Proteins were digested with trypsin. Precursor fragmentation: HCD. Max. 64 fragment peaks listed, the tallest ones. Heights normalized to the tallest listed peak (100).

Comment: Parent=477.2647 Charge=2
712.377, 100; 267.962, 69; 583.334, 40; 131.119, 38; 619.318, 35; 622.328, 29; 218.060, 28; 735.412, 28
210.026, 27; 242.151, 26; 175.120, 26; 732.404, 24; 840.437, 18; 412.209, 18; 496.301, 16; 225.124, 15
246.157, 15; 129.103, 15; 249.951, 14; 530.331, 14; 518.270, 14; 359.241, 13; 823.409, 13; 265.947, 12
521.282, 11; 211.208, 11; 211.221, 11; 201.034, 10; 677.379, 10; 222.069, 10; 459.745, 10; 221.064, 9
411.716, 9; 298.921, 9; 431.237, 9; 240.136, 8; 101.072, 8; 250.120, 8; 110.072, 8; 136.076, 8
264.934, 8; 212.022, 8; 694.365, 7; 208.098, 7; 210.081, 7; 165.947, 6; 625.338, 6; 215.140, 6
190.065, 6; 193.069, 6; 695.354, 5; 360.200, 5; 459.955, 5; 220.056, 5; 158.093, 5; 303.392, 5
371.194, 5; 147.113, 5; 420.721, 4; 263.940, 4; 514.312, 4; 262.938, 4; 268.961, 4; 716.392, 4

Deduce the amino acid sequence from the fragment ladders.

Precursor m/z 477.2647, charge 2+, neutral mass 952.515 Da.

The y ions, taken from the C-terminus, build up from water plus a proton (19.018):
y1 175.120: +156.102 = R
y2 246.157: +71.037 = A
y3 359.241: +113.084 = L/I
y4 496.301: +137.060 = H
y5 583.334: +87.033 = S
y6 712.377: +129.043 = E
y7 840.437: +128.060 = Q
The last y ion falls 113.09 short of MH+, which corresponds to L/I

b ions: N-terminus first, starting mass one proton (1.007):
b2 242.151: +241.144 = a gap that could be L/I + Q
b3 371.194: +129.043 = E

The peptide assignment is LQESHLAR, for which the calculated mass is 952.509 Da. Caveat: nothing in these steps tells L from I.

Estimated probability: 99%
Peak identities: [(175.120, "y1"), (246.157, "y2"), (359.241, "y3"), (496.301, "y4"), (583.334, "y5"), (712.377, "y6"), (840.437, "y7"), (420.721, "y7^2+"), (242.151, "b2"), (371.194, "b3"), (158.093, "y1-NH3"), (694.365, "y6-H2O"), (695.354, "y6-NH3"), (823.409, "y7-NH3"), (411.716, "y7-H2O^2+"), (412.209, "y7-NH3^2+"), (225.124, "b2-NH3"), (101.072, "immonium Q"), (110.072, "immonium H")]